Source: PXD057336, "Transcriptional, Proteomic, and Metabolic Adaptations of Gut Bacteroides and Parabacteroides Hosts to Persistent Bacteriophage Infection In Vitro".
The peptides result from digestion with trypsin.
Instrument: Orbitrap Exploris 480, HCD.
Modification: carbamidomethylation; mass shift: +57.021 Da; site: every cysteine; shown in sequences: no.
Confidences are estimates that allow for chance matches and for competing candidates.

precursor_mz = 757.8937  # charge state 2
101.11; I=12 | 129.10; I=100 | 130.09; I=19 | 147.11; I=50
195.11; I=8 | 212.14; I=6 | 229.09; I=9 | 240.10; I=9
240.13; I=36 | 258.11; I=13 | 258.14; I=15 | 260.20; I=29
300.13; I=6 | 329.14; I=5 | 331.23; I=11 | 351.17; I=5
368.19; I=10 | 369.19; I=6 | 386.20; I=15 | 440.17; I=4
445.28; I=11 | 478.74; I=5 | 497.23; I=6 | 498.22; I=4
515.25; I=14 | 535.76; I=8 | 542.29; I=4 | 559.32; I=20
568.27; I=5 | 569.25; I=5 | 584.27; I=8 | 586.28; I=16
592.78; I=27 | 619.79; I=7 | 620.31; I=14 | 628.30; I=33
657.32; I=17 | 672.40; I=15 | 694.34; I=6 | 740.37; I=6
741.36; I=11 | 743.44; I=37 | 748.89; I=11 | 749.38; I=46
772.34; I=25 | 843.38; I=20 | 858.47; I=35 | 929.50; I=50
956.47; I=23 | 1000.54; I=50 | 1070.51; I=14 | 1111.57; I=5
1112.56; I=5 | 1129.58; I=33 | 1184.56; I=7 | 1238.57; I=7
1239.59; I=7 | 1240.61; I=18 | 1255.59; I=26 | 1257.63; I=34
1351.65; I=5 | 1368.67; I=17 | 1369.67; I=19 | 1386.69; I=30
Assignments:
147.11  y1 +K
260.20  y2 +I
331.23  y3 +A
445.28  y4 +N
559.32  y5 +N
672.40  y6 +L
743.44  y7 +A
858.47  y8 +D
929.50  y9 +A
1000.54  y10 +A
1129.58  y11 +E
1257.63  y12 +Q
1386.69  y13 +E
258.14  b2 +KE
386.20  b3 +Q
515.25  b4 +E
586.28  b5 +A
657.32  b6 +A
772.34  b7 +D
843.38  b8 +A
956.47  b9 +L
478.74  b9²⁺
1070.51  b10 +N
535.76  b10²⁺
1184.56  b11 +N
592.78  b11²⁺
1255.59  b12 +A
628.30  b12²⁺
1368.67  b13 +I
129.10  y1-H2O
130.09  y1-NH3
542.29  y5-NH3
1111.57  y11-H2O
1112.56  y11-NH3
1240.61  y12-NH3
620.31  y12-H2O²⁺
240.13  b2-H2O
368.19  b3-H2O
497.23  b4-H2O
568.27  b5-H2O
584.27  b11-NH3²⁺
1238.57  b12-NH3
619.79  b12-NH3²⁺
1351.65  b13-NH3
101.11  a1
748.89  prec-H2O²⁺
749.38  prec-NH3²⁺
229.09  NN internal
240.10  EQ-H2O internal
258.11  EQ internal
300.13  NNA internal
329.14  QEA internal
1369.67  b13 isotope
Match: KEQEAADALNNAIK
Estimated confidence: very high, 99%
Modified residues: none | Chemical formula: C63H107N19O24 | Error: -0.5 ppm | Explained intensity: 94% | Observed mass: 1513.773 Da | Order taken from the database: none